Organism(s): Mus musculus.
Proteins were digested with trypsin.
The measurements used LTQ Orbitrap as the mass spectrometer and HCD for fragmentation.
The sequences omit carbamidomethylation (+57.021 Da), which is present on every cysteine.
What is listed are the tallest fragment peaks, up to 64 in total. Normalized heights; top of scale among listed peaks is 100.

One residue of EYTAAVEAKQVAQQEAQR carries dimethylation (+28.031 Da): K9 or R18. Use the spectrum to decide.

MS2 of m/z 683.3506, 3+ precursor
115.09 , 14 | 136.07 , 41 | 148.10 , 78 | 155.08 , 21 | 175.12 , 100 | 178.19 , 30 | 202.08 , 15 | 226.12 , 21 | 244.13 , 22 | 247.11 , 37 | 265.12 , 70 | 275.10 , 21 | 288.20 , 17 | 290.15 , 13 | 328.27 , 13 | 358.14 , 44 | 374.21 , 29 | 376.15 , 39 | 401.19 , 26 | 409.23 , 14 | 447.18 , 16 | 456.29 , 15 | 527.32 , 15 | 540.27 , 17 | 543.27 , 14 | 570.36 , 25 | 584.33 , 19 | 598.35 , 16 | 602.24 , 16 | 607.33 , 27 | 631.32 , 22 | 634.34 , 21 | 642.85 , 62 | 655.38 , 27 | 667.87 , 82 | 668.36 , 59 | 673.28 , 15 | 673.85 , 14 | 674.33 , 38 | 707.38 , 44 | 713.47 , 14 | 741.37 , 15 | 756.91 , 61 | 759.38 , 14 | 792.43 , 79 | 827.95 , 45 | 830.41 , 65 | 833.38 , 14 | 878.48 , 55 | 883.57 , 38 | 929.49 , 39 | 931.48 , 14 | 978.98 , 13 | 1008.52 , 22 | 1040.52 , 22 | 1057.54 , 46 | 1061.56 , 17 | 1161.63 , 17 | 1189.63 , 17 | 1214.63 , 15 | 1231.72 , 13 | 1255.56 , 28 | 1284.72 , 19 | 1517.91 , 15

The peptide is EYTAAVEAK[Dimethyl]QVAQQEAQR; the site is K9. K9, not R18, is consistent with y1 at 175.12, y7 at 830.41 and y9 at 1057.54.

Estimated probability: 0.90
Interpreted peaks: immonium Y 136.07, y1 175.12, TAA-H2O internal 226.12, TAA internal 244.13, a2 265.12, b2-H2O 275.10, y3 374.21, b3-H2O 376.15, b4-H2O 447.18, y10++ 607.33, y5 631.32, y11-NH3++ 634.34, y11++ 642.85, y12++ 707.38, y6-H2O 741.37, y13++ 756.91, y6 759.38, y14++ 792.43, y15++ 827.95, y7 830.41, y16++ 878.48, y8 929.49, y9-NH3 1040.52, y9 1057.54, y11 1284.72